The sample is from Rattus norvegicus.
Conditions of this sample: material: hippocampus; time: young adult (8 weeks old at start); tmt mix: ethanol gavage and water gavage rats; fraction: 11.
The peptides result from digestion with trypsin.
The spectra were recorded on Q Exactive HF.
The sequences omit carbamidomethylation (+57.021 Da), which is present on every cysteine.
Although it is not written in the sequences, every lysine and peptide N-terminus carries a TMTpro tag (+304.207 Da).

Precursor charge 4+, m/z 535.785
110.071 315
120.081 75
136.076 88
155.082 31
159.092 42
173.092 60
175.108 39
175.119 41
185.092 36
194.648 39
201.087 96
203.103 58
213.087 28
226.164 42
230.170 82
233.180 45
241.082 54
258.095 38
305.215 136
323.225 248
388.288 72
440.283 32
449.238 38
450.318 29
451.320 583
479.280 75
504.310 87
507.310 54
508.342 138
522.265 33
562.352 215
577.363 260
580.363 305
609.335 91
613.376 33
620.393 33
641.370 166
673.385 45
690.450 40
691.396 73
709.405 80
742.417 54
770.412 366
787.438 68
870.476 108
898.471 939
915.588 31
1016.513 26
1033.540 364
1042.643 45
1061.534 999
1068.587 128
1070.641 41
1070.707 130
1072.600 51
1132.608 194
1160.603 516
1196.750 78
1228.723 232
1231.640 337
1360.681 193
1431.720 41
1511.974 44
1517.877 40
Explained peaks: 1061.534 -> b6, 898.471 -> b5, 451.320 -> y1, 1160.603 -> b7, 770.412 -> b4, 1033.540 -> a6, 1231.640 -> b8, 110.071 -> imm(H), 580.363 -> y2, 562.352 -> y2-H2O, 1132.608 -> a7, 1360.681 -> b9, 641.370 -> b3, 305.215 -> whole tag, 870.476 -> a5, 201.087 -> AE internal, 136.076 -> imm(Y), 504.310 -> b2, 709.405 -> y3, 691.396 -> y3-H2O, 173.092 -> AE-CO internal, 742.417 -> a4, 226.164 -> y1²⁺, 1431.720 -> b10, 613.376 -> a3, 522.265 -> b6-H2O²⁺
Candidate peptides: {"AQHEQYVAEAEEK": "99%"}
Theoretical neutral mass: 2139.1093 Da; Explained intensity: 71%; Cleavages seen: 11 of 12; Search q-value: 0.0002; Protein match: CAP-Gly domain-containing linker protein 2 (Clip2, O55156); Location: 402-414; Taxon: Rattus norvegicus; Neutral mass: 2139.111 Da